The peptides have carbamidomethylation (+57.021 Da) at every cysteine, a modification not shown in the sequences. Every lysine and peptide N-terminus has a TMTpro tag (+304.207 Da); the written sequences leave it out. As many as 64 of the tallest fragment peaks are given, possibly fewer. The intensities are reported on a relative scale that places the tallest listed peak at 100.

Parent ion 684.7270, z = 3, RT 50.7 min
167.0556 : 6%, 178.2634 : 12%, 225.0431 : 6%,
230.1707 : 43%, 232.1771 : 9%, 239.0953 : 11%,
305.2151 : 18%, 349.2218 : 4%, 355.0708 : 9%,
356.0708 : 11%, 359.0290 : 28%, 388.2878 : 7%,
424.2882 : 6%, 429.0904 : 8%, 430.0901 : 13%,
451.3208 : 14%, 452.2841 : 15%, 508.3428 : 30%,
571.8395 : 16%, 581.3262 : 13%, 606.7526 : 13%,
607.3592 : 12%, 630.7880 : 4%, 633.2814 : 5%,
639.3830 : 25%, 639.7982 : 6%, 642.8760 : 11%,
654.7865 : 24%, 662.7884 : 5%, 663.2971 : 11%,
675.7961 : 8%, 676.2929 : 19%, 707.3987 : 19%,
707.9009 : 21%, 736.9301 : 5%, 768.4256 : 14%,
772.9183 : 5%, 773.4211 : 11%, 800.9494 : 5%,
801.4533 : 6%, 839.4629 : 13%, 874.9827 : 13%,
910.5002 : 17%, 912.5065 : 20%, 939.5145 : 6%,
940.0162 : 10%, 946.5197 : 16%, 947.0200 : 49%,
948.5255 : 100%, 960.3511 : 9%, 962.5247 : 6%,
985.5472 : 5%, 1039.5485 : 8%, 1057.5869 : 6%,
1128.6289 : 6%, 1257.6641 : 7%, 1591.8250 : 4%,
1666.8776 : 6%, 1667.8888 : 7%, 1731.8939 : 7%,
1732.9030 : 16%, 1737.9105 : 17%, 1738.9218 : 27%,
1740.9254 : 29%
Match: FEKEAAEMGK 99%
Formula: C73[13C]21H153N15[15N]6O26S | Theoretical neutral mass: 2051.1543 Da | Explained intensity: 29% | Cleavages seen: 9 of 9 | Precursor neutral mass: 2051.159 Da | Order taken from the database: none
Interpreted peaks: y2 (508.34), y3 (639.38), b7^2 isotope (707.90), b7^2 (707.40), whole tag (305.22), y6 (910.50), b4^2 (571.84), b1 (452.28), y4 (768.43), y1 (451.32), y5 (839.46), b2 (581.33), b5^2 (607.36), b6^2 (642.88), y7 (1039.55), y9^2 isotope (801.45), a1 (424.29), y9^2 (800.95), b8^2 (772.92)

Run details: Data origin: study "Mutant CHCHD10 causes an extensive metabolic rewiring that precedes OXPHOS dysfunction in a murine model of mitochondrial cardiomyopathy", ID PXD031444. Taxon: Mus musculus. Conditions of this sample: material: heart. For digestion, trypsin was used. MS2 spectra: HCD, acquired on Orbitrap Fusion Lumos.